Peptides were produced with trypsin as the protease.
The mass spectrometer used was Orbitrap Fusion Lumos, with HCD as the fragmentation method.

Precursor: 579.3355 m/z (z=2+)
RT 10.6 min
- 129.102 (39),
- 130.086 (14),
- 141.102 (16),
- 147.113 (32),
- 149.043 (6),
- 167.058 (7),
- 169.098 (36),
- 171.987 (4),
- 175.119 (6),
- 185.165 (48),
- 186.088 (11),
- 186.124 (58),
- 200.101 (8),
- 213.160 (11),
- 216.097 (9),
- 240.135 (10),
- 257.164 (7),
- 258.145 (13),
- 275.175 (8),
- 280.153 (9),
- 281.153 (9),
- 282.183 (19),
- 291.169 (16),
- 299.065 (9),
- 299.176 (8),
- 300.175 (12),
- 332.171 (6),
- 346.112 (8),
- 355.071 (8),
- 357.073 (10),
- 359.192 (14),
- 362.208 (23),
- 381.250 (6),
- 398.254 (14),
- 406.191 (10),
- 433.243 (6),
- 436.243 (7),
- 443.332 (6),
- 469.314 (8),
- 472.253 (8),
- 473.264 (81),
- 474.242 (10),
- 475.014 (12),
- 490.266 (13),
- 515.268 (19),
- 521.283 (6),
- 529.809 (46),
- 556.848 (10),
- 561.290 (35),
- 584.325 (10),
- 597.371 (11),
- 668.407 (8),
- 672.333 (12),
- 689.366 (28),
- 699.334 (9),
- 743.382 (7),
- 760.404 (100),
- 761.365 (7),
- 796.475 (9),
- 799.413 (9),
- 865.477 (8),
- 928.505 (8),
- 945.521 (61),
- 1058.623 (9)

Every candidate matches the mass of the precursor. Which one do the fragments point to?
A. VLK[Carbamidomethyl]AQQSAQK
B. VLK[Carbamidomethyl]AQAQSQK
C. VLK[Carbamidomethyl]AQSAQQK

Option: B; peptide: VLK[Carbamidomethyl]AQAQSQK.

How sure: very likely, 90%
Peak annotations:
760.404  y7+
473.264  y8++
945.521  y8+
185.165  a2+
529.809  y9++
129.102  y1-H2O+
561.290  y5+
147.113  y1+
689.366  y6+
362.208  y3+
130.086  y1-NH3+
258.145  y2-NH3+
490.266  y4+
672.333  y6-NH3+
213.160  b2+
597.371  b5+
281.153  y5++
796.475  b7+
1058.623  y9+
216.097  internal-QS
469.314  b4+
275.175  y2+
865.477  b8-H2O+
668.407  b6+
928.505  y8-NH3+
472.253  y4-H2O+
257.164  y2-H2O+
743.382  y7-NH3+
381.250  b3-NH3+
433.243  b8-H2O++
521.283  y9-NH3++